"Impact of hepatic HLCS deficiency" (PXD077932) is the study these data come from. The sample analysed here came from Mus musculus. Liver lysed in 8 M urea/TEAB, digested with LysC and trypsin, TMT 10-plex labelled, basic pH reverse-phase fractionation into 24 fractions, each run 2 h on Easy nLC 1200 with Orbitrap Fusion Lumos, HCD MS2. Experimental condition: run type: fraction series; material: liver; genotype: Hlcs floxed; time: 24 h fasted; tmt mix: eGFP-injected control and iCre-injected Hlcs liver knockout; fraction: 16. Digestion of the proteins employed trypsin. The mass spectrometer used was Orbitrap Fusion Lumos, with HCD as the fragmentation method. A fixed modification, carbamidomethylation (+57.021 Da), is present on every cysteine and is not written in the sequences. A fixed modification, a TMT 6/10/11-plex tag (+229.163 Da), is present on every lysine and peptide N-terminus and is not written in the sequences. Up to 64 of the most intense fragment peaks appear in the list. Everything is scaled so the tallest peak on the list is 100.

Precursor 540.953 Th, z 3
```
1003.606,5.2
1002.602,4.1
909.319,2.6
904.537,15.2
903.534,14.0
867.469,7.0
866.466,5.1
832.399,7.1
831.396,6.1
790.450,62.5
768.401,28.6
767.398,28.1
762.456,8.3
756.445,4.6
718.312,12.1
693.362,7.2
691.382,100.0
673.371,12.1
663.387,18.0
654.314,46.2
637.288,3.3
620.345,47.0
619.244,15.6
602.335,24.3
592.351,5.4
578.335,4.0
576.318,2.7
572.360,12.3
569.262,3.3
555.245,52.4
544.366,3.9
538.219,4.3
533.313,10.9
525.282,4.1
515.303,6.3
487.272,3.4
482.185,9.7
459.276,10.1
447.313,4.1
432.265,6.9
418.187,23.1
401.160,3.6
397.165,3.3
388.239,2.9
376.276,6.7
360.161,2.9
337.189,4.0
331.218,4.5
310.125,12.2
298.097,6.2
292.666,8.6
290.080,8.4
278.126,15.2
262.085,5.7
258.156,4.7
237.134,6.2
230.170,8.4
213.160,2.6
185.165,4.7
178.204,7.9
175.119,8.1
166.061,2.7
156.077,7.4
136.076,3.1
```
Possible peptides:
- TTTSAVIVHCM[Oxidation]R | very strong, 99%
Modifications: oxidation on M11
Elemental formula: C64[13C]4H118N19[15N]O21S2
Calculated mass: 1619.8326 Da
Intensity explained: 77%
Bond coverage: 10 of 11
Peak labels: 175.119 y(1), 185.165 int(VI-CO), 213.160 int(VI), 230.170 cleaved tag, 237.134 int(VH), 258.156 y(2)-CH4SO, 278.126 y(4)-CH4SO^2, 298.097 int(HC), 310.125 y(4)^2, 331.218 b(1), 397.165 int(VHC), 418.187 y(3)-CH4SO, 432.265 b(2), 482.185 y(3), 515.303 b(3)-H2O, 533.313 b(3), 555.245 y(4)-CH4SO, 592.351 a(4), 602.335 b(4)-H2O, 619.244 y(4), 620.345 b(4), 654.314 y(5)-CH4SO, 663.387 a(5), 673.371 b(5)-H2O, 691.382 b(5), 718.312 y(5), 762.456 a(6), 767.398 y(6)-CH4SO, 790.450 b(6), 831.396 y(6), 866.466 y(7)-CH4SO, 903.534 b(7), 904.537 b(7) iso1, 1002.602 b(8)